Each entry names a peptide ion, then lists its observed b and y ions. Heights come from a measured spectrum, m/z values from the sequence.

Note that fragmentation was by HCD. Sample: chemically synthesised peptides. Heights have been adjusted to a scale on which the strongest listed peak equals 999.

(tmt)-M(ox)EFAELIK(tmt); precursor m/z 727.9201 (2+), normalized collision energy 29
peak_mz=376.276 I=999 ann=y1 | peak_mz=602.444 I=529 ann=y3
peak_mz=949.592 I=410 ann=y6 | peak_mz=489.360 I=390 ann=y2
peak_mz=1079.564 I=360 ann=b7 | peak_mz=506.248 I=350 ann=b2
peak_mz=802.524 I=350 ann=y5 | peak_mz=1078.635 I=340 ann=y7
peak_mz=731.486 I=320 ann=y4 | peak_mz=853.396 I=300 ann=b5
peak_mz=377.206 I=280 ann=b1 | peak_mz=966.480 I=260 ann=b6
peak_mz=724.354 I=200 ann=b4 | peak_mz=653.317 I=150 ann=b3

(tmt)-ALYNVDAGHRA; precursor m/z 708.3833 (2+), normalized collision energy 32
peak_mz=511.274 I=999 ann=y5 | peak_mz=905.493 I=669 ann=b6
peak_mz=663.859 I=190 ann=b10 2+ | peak_mz=301.207 I=170 ann=b1
peak_mz=414.291 I=150 ann=b2 | peak_mz=1115.559 I=100 ann=y10
peak_mz=1002.475 I=90 ann=y9 | peak_mz=577.355 I=80 ann=b3
peak_mz=691.398 I=70 ann=b4 | peak_mz=839.412 I=70 ann=y8
peak_mz=440.236 I=60 ann=y4 | peak_mz=626.300 I=60 ann=y6
peak_mz=790.466 I=60 ann=b5 | peak_mz=1033.552 I=40 ann=b8
peak_mz=246.156 I=20 ann=y2 | peak_mz=383.215 I=20 ann=y3
peak_mz=585.809 I=20 ann=b9 2+ | peak_mz=725.369 I=20 ann=y7
peak_mz=976.530 I=20 ann=b7 | peak_mz=1170.610 I=20 ann=b9

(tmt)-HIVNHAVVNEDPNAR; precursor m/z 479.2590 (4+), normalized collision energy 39
peak_mz=415.745 I=999 ann=b5 2+ | peak_mz=451.264 I=889 ann=b6 2+
peak_mz=457.252 I=879 ann=y4 | peak_mz=229.130 I=410 ann=y4 2+
peak_mz=500.798 I=270 ann=b7 2+ | peak_mz=360.199 I=220 ann=y3
peak_mz=175.119 I=180 ann=y1 | peak_mz=693.424 I=180 ann=b4
peak_mz=367.229 I=150 ann=b1 | peak_mz=246.156 I=130 ann=y2
peak_mz=301.178 I=130 ann=b6 3+ | peak_mz=277.499 I=90 ann=b5 3+
peak_mz=347.216 I=90 ann=b4 2+ | peak_mz=480.313 I=60 ann=b2
peak_mz=579.382 I=60 ann=b3 | peak_mz=334.201 I=50 ann=b7 3+
peak_mz=550.332 I=50 ann=b8 2+ | peak_mz=607.354 I=40 ann=b9 2+
peak_mz=572.279 I=30 ann=y5 | peak_mz=830.483 I=20 ann=b5
peak_mz=240.660 I=10 ann=b2 2+ | peak_mz=290.194 I=10 ann=b3 2+
peak_mz=671.875 I=10 ann=b10 2+ | peak_mz=701.321 I=10 ann=y6
peak_mz=815.364 I=10 ann=y7

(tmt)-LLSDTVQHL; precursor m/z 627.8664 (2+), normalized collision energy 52
peak_mz=658.397 I=999 ann=b4 | peak_mz=343.254 I=779 ann=b1
peak_mz=456.338 I=310 ann=b2 | peak_mz=269.161 I=230 ann=y2
peak_mz=543.370 I=160 ann=b3 | peak_mz=759.445 I=160 ann=b5
peak_mz=132.102 I=10 ann=y1

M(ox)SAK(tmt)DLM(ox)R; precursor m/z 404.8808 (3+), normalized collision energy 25
peak_mz=489.784 I=999 ann=y6 2+ | peak_mz=533.300 I=969 ann=y7 2+
peak_mz=454.265 I=799 ann=y5 2+ | peak_mz=550.265 I=609 ann=y4
peak_mz=322.154 I=490 ann=y2 | peak_mz=435.238 I=350 ann=y3
peak_mz=235.075 I=260 ann=b2 | peak_mz=175.119 I=190 ann=y1
peak_mz=332.189 I=110 ann=b4 2+ | peak_mz=306.112 I=70 ann=b3
peak_mz=218.123 I=50 ann=y3 2+ | peak_mz=389.702 I=50 ann=b5 2+
peak_mz=275.636 I=40 ann=y4 2+ | peak_mz=446.244 I=30 ann=b6 2+

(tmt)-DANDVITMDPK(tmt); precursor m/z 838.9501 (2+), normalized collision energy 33
peak_mz=473.328 I=999 ann=y2 | peak_mz=1204.572 I=260 ann=b9
peak_mz=645.304 I=240 ann=b4 | peak_mz=744.373 I=130 ann=b5
peak_mz=345.197 I=110 ann=b1 | peak_mz=857.457 I=100 ann=b6
peak_mz=820.444 I=60 ann=y5 | peak_mz=376.276 I=50 ann=y1
peak_mz=530.277 I=50 ann=b3 | peak_mz=958.504 I=40 ann=b7
peak_mz=416.234 I=30 ann=b2 | peak_mz=588.355 I=30 ann=y3
peak_mz=933.528 I=30 ann=y6 | peak_mz=1032.596 I=30 ann=y7
peak_mz=1089.545 I=20 ann=b8 | peak_mz=719.396 I=10 ann=y4

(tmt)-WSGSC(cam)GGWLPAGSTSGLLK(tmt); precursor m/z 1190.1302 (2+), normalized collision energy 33
peak_mz=1159.688 I=999 ann=y10 | peak_mz=376.276 I=699 ann=y1
peak_mz=1220.572 I=559 ann=b9 | peak_mz=1107.488 I=440 ann=b8
peak_mz=416.250 I=360 ann=b1 | peak_mz=489.360 I=300 ann=y2
peak_mz=921.409 I=200 ann=b7 | peak_mz=991.599 I=190 ann=y8
peak_mz=503.282 I=170 ann=b2 | peak_mz=1272.772 I=160 ann=y11
peak_mz=659.465 I=150 ann=y4 | peak_mz=746.497 I=140 ann=y5
peak_mz=647.335 I=130 ann=b4 | peak_mz=807.366 I=110 ann=b5
peak_mz=847.545 I=100 ann=y6 | peak_mz=864.387 I=90 ann=b6
peak_mz=560.303 I=80 ann=b3 | peak_mz=602.444 I=70 ann=y3
peak_mz=934.577 I=70 ann=y7 | peak_mz=1062.636 I=40 ann=y9
peak_mz=1388.662 I=40 ann=b11 | peak_mz=580.348 I=20 ann=y10 2+
peak_mz=1458.852 I=20 ann=y12 | peak_mz=1317.625 I=10 ann=b10
peak_mz=1445.683 I=10 ann=b12

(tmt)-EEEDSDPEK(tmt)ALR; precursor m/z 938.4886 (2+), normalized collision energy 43
peak_mz=942.593 I=999 ann=y6 | peak_mz=934.384 I=370 ann=b6
peak_mz=175.119 I=340 ann=y1 | peak_mz=359.213 I=280 ann=b1
peak_mz=732.325 I=270 ann=b4 | peak_mz=471.800 I=200 ann=y6 2+
peak_mz=488.255 I=170 ann=b2 | peak_mz=716.498 I=170 ann=y4
peak_mz=617.298 I=100 ann=b3 | peak_mz=288.203 I=50 ann=y2
peak_mz=819.357 I=50 ann=b5 | peak_mz=1144.652 I=50 ann=y8
peak_mz=759.372 I=30 ann=b9 2+ | peak_mz=1160.479 I=20 ann=b8
peak_mz=794.891 I=10 ann=b10 2+ | peak_mz=1259.679 I=10 ann=y9
peak_mz=1517.737 I=10 ann=b9

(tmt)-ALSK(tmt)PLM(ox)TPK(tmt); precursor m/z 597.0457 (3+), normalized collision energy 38
peak_mz=473.328 I=999 ann=y2 | peak_mz=429.794 I=591 ann=b4 2+
peak_mz=534.863 I=326 ann=b6 2+ | peak_mz=301.207 I=245 ann=b1
peak_mz=574.376 I=204 ann=y3 | peak_mz=414.291 I=184 ann=b2
peak_mz=376.276 I=163 ann=y1 | peak_mz=501.323 I=102 ann=b3
peak_mz=608.380 I=102 ann=b7 2+ | peak_mz=931.548 I=102 ann=y6
peak_mz=658.904 I=82 ann=b8 2+ | peak_mz=858.581 I=61 ann=b4
peak_mz=478.321 I=41 ann=b5 2+ | peak_mz=644.907 I=41 ann=y7 2+
peak_mz=688.423 I=41 ann=y8 2+ | peak_mz=721.412 I=41 ann=y4
peak_mz=744.965 I=41 ann=y9 2+ | peak_mz=1413.854 I=41 ann=b9
peak_mz=1068.718 I=20 ann=b6

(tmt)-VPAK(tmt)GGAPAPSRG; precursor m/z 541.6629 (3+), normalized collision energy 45
peak_mz=647.875 I=999 ann=y12 2+ | peak_mz=329.239 I=939 ann=b1
peak_mz=520.337 I=509 ann=b7 2+ | peak_mz=584.315 I=350 ann=y6
peak_mz=769.395 I=260 ann=y9 | peak_mz=484.818 I=220 ann=b6 2+
peak_mz=416.225 I=190 ann=y4 | peak_mz=604.382 I=170 ann=b9 2+
peak_mz=563.830 I=100 ann=y10 2+ | peak_mz=599.349 I=90 ann=y11 2+
peak_mz=487.262 I=60 ann=y5 | peak_mz=568.863 I=60 ann=b8 2+
peak_mz=655.352 I=60 ann=y7 | peak_mz=232.140 I=40 ann=y2
peak_mz=427.797 I=40 ann=b4 2+ | peak_mz=497.328 I=40 ann=b3
peak_mz=1294.743 I=40 ann=y12 | peak_mz=319.172 I=20 ann=y3
peak_mz=456.308 I=20 ann=b5 2+ | peak_mz=1197.690 I=20 ann=y11
peak_mz=292.661 I=10 ann=y6 2+ | peak_mz=1126.653 I=10 ann=y10

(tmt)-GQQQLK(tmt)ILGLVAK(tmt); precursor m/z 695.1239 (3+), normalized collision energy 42
peak_mz=571.358 I=999 ann=b6 2+ | peak_mz=447.313 I=629 ann=y2
peak_mz=376.276 I=569 ann=y1 | peak_mz=716.487 I=460 ann=y5
peak_mz=627.900 I=400 ann=b7 2+ | peak_mz=712.953 I=390 ann=b9 2+
peak_mz=546.381 I=320 ann=y3 | peak_mz=671.367 I=290 ann=b4
peak_mz=415.250 I=260 ann=b2 | peak_mz=829.571 I=250 ann=y6
peak_mz=684.442 I=240 ann=b8 2+ | peak_mz=543.309 I=230 ann=b3
peak_mz=287.192 I=220 ann=b1 | peak_mz=769.495 I=200 ann=b10 2+
peak_mz=784.451 I=170 ann=b5 | peak_mz=942.655 I=130 ann=y7
peak_mz=659.465 I=120 ann=y4 | peak_mz=819.029 I=100 ann=b11 2+
peak_mz=650.460 I=70 ann=y8 2+ | peak_mz=707.002 I=50 ann=y9 2+
peak_mz=854.548 I=40 ann=b12 2+ | peak_mz=1141.709 I=40 ann=b6
peak_mz=771.031 I=30 ann=y10 2+ | peak_mz=835.061 I=20 ann=y11 2+
peak_mz=899.090 I=20 ann=y12 2+ | peak_mz=1254.793 I=20 ann=b7
peak_mz=1299.913 I=10 ann=y8 | peak_mz=1367.877 I=10 ann=b8
peak_mz=1424.899 I=10 ann=b9

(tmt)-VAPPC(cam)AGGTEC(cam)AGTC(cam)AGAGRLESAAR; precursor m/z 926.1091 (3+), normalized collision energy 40
peak_mz=400.276 I=999 ann=b2 | peak_mz=329.239 I=989 ann=b1
peak_mz=1189.026 I=609 ann=y24 2+ | peak_mz=175.119 I=440 ann=y1
peak_mz=1140.499 I=400 ann=y23 2+ | peak_mz=404.225 I=280 ann=y4
peak_mz=976.439 I=230 ann=y20 2+ | peak_mz=1224.544 I=210 ann=y25 2+
peak_mz=1011.958 I=180 ann=y21 2+ | peak_mz=804.372 I=170 ann=y16 2+
peak_mz=1091.973 I=160 ann=y22 2+ | peak_mz=646.352 I=120 ann=y6
peak_mz=825.449 I=110 ann=b6 | peak_mz=754.412 I=100 ann=b5
peak_mz=497.328 I=80 ann=b3 | peak_mz=947.928 I=80 ann=y19 2+
peak_mz=724.357 I=70 ann=y15 2+ | peak_mz=868.894 I=70 ann=y17 2+
peak_mz=882.471 I=70 ann=b7 | peak_mz=494.270 I=60 ann=y10 2+
peak_mz=533.268 I=60 ann=y5 | peak_mz=688.839 I=60 ann=y14 2+
peak_mz=1169.582 I=60 ann=b10 | peak_mz=1301.604 I=60 ann=b25 2+
peak_mz=246.156 I=50 ann=y2 | peak_mz=317.193 I=50 ann=y3
peak_mz=939.492 I=50 ann=b8 | peak_mz=609.804 I=30 ann=y12 2+
peak_mz=802.453 I=30 ann=y7 | peak_mz=529.789 I=20 ann=y11 2+
peak_mz=919.418 I=20 ann=y18 2+